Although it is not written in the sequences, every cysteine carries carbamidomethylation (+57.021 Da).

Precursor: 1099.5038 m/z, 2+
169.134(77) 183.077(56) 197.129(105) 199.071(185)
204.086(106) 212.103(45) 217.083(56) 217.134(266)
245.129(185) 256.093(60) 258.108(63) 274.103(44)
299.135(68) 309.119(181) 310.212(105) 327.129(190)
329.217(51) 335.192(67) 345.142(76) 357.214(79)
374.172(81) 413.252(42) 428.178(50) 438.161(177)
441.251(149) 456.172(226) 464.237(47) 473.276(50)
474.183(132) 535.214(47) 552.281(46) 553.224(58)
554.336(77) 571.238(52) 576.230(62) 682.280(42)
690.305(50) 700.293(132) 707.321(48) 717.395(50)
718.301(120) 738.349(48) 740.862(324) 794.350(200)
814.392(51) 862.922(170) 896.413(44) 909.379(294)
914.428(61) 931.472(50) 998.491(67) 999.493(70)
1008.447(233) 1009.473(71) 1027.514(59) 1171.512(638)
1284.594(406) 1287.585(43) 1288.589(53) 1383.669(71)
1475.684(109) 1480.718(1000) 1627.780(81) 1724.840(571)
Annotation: 169.134 is internal PV-28 | 183.077 is b2-18 | 197.129 is internal PV | 199.071 is internal SE-18 | 217.083 is internal SE | 217.134 is internal PF-28 | 245.129 is internal PF | 256.093 is internal GSE-18 | 258.108 is b3 | 274.103 is internal GSE | 310.212 is internal PVI | 327.129 is b4-18 | 335.192 is y3 | 345.142 is b4 | 374.172 is internal EPF | 441.251 is internal PFPV | 456.172 is b5-18 | 464.237 is y4 | 473.276 is internal PVIY | 474.183 is b5 | 553.224 is b6-18 | 554.336 is internal PFPVI | 571.238 is b6 | 690.305 is a7 | 700.293 is b7-18 | 707.321 is y6 | 717.395 is internal PFPVIY | 718.301 is b7 | 740.862 is y13^2 | 794.350 is y7 | 814.392 is y14^2 | 862.922 is y15^2 | 896.413 is b9-18 | 909.379 is y8 | 914.428 is b9 | 1008.447 is y9 | 1027.514 is b10 | 1171.512 is y10 | 1284.594 is y11 | 1383.669 is y12 | 1480.718 is y13 | 1627.780 is y14 | 1724.840 is y15
Peptide call: EAGSEPFPVIYVDSNEESTK
Match probability: 0.90
Runners-up: none close
Modifications: none
Chemical formula: C96H144N22O37
Theoretical neutral mass: 2197.0063 Da
Intensity explained: 82%
Bonds covered: 14 of 19
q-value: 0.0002
Species: Psylliodes chrysocephalus
Stretches of unproven order: E1-G3, N15-E16, S18-K20

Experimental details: Derived from Psylliodes chrysocephalus. Conditions of this sample: material: whole body, adult females (pool of 4). Cleaved with trypsin. Instrument and fragmentation method: Q Exactive, HCD.